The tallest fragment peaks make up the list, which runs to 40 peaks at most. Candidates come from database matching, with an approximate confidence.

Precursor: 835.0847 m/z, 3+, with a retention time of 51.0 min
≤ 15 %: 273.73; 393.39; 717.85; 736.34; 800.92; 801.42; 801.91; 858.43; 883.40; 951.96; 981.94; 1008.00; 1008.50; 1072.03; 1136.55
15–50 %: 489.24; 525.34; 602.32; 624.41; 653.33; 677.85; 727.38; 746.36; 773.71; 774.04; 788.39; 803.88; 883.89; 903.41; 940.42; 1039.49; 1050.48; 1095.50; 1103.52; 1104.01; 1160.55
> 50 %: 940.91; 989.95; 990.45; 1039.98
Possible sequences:
#1 ALIQVVNC[+57.0215]NGERVFDGELQEGR	0.99
Molecular formula: C105H171N33O36S
Mass error: +1.5 ppm
Cleavages seen: 17 of 21
Stretches of unproven order: A1-L2, C8-N9, G16-E17, G21-R22
Fragment ions:
489.24  y4
602.32  y5
788.39  y7
903.41  y8
1050.48  y9
653.33  y11^2+
717.85  y12^2+
746.36  y13^2+
883.40  y15^2+
940.42  y16^2+
989.95  y17^2+
1039.49  y18^2+
1103.52  y19^2+
773.71  y20^3+
525.34  b5
624.41  b6
677.85  b12^2+
727.38  b13^2+
800.92  b14^2+
858.43  b15^2+
1008.00  b18^2+
1072.03  b19^2+
1136.55  b20^2+
774.04  y20^3+ M+1
801.42  b14^2+ M+1
940.91  y16^2+ M+1
990.45  y17^2+ M+1
1008.50  b18^2+ M+1
1104.01  y19^2+ M+1

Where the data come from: Proteolysis was carried out with trypsin. Instrument: LTQ Orbitrap; fragmentation: CID.